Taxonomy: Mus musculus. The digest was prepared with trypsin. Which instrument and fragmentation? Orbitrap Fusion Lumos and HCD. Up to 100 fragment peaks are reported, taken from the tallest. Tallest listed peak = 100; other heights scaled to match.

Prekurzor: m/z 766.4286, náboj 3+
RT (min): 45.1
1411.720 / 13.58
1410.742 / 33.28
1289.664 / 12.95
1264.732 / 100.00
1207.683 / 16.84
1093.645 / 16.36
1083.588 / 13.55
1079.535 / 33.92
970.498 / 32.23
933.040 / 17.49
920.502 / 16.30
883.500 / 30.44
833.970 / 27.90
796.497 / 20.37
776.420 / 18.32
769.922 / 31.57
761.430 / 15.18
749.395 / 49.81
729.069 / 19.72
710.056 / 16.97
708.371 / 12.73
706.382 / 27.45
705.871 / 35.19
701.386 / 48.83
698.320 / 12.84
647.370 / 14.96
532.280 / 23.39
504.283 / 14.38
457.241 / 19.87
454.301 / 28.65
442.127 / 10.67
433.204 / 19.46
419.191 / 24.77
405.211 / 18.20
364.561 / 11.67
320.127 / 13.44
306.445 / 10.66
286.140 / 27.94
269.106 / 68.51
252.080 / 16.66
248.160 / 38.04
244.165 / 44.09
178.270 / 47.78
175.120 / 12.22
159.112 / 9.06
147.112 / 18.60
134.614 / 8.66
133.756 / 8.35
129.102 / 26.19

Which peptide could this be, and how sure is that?
IGDFVVKKPMVLGHEAAGTVTK
Conf.: 0.99

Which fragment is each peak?
147.112 = y1, 248.160 = y2, 647.370 = y7, 776.420 = y8, 457.241 = y9++, 970.498 = y10, 1083.588 = y11, 1410.742 = y14, 705.871 = y14++, 769.922 = y15++, 833.970 = y16++, 883.500 = y17++, 933.040 = y18++, 286.140 = b3, 433.204 = b4, 532.280 = b5, 761.430 = b14++, 129.102 = y1-H2O, 405.211 = a4, 504.283 = a5, 320.127 = internal GDF, 419.191 = internal GDFV

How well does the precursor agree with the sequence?
Expected m/z 766.4277; deviation +1.2 ppm.

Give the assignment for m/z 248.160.
The ion at m/z 248.160 is y2, corresponding to the last 2 residues (TK), charge 1+.

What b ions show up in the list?
b3, b4, b5 and b14.

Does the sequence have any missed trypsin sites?
The count is 1, after K7.